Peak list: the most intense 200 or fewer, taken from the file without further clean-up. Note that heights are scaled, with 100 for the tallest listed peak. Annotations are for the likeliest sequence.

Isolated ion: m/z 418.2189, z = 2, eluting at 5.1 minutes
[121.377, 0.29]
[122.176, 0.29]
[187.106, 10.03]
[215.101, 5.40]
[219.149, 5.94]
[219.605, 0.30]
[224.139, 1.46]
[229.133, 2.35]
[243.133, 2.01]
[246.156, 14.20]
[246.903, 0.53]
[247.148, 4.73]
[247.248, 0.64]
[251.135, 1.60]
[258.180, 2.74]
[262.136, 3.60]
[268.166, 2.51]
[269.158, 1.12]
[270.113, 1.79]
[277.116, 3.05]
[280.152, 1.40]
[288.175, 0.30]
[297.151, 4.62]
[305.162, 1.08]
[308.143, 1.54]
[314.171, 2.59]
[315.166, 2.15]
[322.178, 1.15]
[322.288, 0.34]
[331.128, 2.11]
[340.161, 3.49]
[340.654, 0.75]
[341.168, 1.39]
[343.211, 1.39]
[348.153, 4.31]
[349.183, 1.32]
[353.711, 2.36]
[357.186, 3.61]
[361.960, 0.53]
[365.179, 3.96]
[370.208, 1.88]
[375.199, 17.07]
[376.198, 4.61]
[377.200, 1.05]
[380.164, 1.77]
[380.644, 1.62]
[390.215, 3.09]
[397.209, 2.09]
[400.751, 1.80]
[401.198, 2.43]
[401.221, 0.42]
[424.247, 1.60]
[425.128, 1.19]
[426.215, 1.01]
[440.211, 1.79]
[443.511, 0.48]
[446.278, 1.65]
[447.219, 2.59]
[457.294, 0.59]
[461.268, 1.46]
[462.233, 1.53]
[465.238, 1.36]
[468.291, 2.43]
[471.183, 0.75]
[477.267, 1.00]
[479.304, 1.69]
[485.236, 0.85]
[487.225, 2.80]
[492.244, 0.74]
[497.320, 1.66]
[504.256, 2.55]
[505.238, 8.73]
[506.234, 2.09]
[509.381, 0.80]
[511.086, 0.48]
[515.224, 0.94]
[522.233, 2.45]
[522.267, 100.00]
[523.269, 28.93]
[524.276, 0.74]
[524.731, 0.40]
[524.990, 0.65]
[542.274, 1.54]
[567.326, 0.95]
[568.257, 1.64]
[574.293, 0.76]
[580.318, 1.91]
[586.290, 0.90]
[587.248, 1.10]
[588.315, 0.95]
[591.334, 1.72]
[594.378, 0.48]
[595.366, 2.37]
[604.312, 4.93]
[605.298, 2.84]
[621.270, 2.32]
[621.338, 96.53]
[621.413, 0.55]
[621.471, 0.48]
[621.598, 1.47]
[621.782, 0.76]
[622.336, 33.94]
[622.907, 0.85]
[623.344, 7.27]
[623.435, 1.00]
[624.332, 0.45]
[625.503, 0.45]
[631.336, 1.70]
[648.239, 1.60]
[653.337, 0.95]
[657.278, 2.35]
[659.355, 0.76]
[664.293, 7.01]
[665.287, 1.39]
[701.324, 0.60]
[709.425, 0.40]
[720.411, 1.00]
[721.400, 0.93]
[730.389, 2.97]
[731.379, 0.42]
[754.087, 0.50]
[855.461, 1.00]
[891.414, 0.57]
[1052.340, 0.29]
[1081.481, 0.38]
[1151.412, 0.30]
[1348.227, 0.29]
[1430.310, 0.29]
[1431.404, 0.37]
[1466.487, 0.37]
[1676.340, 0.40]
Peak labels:
- 187.106: a2
- 215.101: b2
- 229.133: y2-NH3
- 246.156: y2
- 314.171: b3
- 348.153: int FEA
- 357.186: y3-H2O
- 375.199: y3
- 504.256: y4-H2O
- 505.238: y4-NH3
- 522.267: y4
- 523.269: y4 iso1
- 524.276: y4 iso2
- 604.312: y5-NH3
- 621.338: y5
- 720.411: y6
Leading candidate: DVVFEAR, probability 90%
Formula: C37H58N10O12
Theoretical neutral mass: 834.4236 Da
Bond coverage: 5 of 6
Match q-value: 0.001
Protein: Hypersensitive response-inducing protein (CHGG_10641, Q2GN13)
Residues: 21-27
Observed mass: 834.423 Da
Stretches of unproven order: A6-R7

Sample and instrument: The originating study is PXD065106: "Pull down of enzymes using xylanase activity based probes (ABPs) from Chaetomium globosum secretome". The sample was prepared from Chaetomium globosum. Sample details: material: secretome; medium: Mandels medium with 10 g/L arabinoxylan; extract: streptavidin bead pull-down, tryptic digest. Protein cleavage by trypsin. Which instrument? timsTOF HT.